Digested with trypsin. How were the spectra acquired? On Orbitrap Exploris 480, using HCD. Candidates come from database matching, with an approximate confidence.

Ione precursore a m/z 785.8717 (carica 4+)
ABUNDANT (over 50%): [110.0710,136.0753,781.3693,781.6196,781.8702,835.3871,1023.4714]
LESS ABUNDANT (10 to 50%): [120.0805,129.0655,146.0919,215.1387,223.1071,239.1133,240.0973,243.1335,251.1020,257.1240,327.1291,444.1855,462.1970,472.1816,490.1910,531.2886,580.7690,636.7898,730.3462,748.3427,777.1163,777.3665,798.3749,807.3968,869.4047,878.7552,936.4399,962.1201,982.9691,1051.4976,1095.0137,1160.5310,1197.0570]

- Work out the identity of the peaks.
  imm(H) = 110.0710 | imm(F) = 120.0805 | imm(Y) = 136.0753 | LE-CO internal = 215.1387 | SY-CO internal = 223.1071 | b2-H2O = 239.1133 | b2-NH3 = 240.0973 | LE internal = 243.1335 | SY internal = 251.1020 | b2 = 257.1240 | b3-NH3 = 327.1291 | b4-NH3 = 490.1910 | y4 = 531.2886 | y9^2 = 580.7690 | b11-H2O^2 = 636.7898 | y18^3 = 730.3462 | y12^2 = 748.3427 | precursor-H2O^4 = 781.3693 | precursor-NH3^4 = 781.6196 | precursor-NH3^4 13C = 781.8702 | y20^3 = 798.3749 | y6 = 807.3968 | y14^2 = 869.4047 | y22^3 = 878.7552 | y7 = 936.4399 | y24^3 = 962.1201 | y16^2 = 982.9691 | y8 = 1023.4714 | y17^2 = 1051.4976 | y18^2 = 1095.0137 | y9 = 1160.5310 | y20^2 = 1197.0570

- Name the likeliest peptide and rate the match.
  {"QQSYLQGFSHNILETSFHSEFEEINR": "high"}

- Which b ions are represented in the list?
  b2.

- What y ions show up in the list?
  y4, y6, y7, y8, y9, y12, y14, y16, y17, y18, y20, y22 and y24.

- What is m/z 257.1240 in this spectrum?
  The peak at m/z 257.1240 is the ion b2, which here means the first 2 residues (QQ), charge 1+.